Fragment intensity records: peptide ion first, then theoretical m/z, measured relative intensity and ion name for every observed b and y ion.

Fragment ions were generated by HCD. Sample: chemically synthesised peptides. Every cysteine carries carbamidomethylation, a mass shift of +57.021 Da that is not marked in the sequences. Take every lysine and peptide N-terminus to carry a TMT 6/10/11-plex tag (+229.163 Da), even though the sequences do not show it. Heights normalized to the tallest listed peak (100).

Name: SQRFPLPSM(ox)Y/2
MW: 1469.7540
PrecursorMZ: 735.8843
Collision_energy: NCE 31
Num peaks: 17
182.081 10 y1
317.202 16 b1
329.117 23 y2
416.149 18 y3
423.245 4 b5 2+
445.261 10 b2
479.787 62 b6 2+
513.201 83 y4
528.314 43 b7 2+
571.830 60 b8 2+
601.362 27 b3
645.347 40 b9 2+
723.338 12 y6
748.430 22 b4
958.567 100 b6
1142.652 15 b8
1154.566 8 y9

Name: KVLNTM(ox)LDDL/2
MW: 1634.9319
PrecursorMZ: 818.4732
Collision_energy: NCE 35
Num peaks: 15
132.102 2 y1
247.129 12 y2
362.156 3 y3
475.240 3 y4
507.839 100 b5 2+
581.357 74 b6 2+
587.428 27 b1
637.899 16 b7 2+
686.497 19 b2
695.412 34 b8 2+
752.926 34 b9 2+
799.581 17 b3
913.624 21 b4
1014.671 10 b5
1161.707 2 b6

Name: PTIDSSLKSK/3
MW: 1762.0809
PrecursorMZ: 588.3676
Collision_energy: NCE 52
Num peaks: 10
327.223 7 b1
376.276 95 y1
428.271 100 b2
463.308 100 y2
541.355 19 b3
554.361 13 y6 2+
656.382 88 b4
743.414 24 b5
820.566 10 y3
830.446 24 b6

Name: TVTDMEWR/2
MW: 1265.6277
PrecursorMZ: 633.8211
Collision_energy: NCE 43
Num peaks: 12
175.119 97 y1
331.218 43 b1
361.198 89 y2
430.286 19 b2
490.241 4 y3
531.334 11 b3
621.281 48 y4
646.361 100 b4
777.401 21 b5
837.356 4 y6
906.444 18 b6
936.424 5 y7

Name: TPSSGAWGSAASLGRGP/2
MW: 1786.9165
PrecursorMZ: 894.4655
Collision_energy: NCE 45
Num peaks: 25
116.071 16 y1
173.092 34 y2
329.193 12 y3
331.218 100 b1
386.215 14 y4
499.299 11 y5
515.303 9 b3
602.335 6 b4
657.368 10 y7
659.356 23 b5
728.405 11 y8
730.393 51 b6
815.437 9 y9
872.458 28 y10
916.473 8 b7
973.494 5 b8
1058.538 15 y11
1060.526 8 b9
1129.575 7 y12
1131.563 4 b10
1186.596 11 y13
1202.600 4 b11
1273.628 9 y14
1360.660 12 y15
1457.713 26 y16

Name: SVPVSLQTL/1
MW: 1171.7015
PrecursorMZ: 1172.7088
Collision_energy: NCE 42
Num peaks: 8
132.102 2 y1
233.150 1 y2
317.202 100 b1
416.271 58 b2
513.323 6 b3
612.392 10 b4
699.424 10 b5
812.508 1 b6

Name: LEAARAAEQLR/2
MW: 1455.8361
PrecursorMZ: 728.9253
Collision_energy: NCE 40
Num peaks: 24
175.119 100 y1
288.203 11 y2
343.254 32 b1
385.740 10 b5 2+
416.262 31 y3
421.258 2 b6 2+
422.243 2 y7 2+
456.777 2 b7 2+
472.297 40 b2
493.281 30 y9 2+
521.298 17 b8 2+
543.334 23 b3
545.304 5 y4
557.802 4 y10 2+
585.327 21 b9 2+
614.371 17 b4
616.341 11 y5
641.869 14 b10 2+
687.378 23 y6
770.472 5 b5
914.517 2 y8
985.554 4 y9
1041.589 14 b8
1169.648 6 b9

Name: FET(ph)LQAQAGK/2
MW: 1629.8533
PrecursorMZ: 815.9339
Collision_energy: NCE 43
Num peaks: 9
376.276 91 y1
377.239 100 b1
433.297 94 y2
504.334 73 y3
506.281 72 b2
632.393 31 y4
703.430 55 y5
831.489 30 y6
944.573 12 y7

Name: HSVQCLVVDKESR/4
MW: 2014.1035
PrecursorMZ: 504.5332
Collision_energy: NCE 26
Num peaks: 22
227.634 6 b2 2+
262.151 12 y2
277.168 10 b3 2+
341.198 39 b4 2+
367.229 8 b1
374.729 14 y4 2+
421.213 39 b5 2+
432.243 24 y5 2+
445.582 6 y9 3+
454.261 20 b2
477.755 18 b6 2+
481.777 65 y6 2+
488.268 14 y10 3+
527.289 6 b7 2+
531.311 100 y7 2+
553.330 43 b3
587.853 61 y8 2+
667.869 96 y9 2+
681.388 16 b4
731.898 47 y10 2+
841.419 6 b5
954.503 2 b6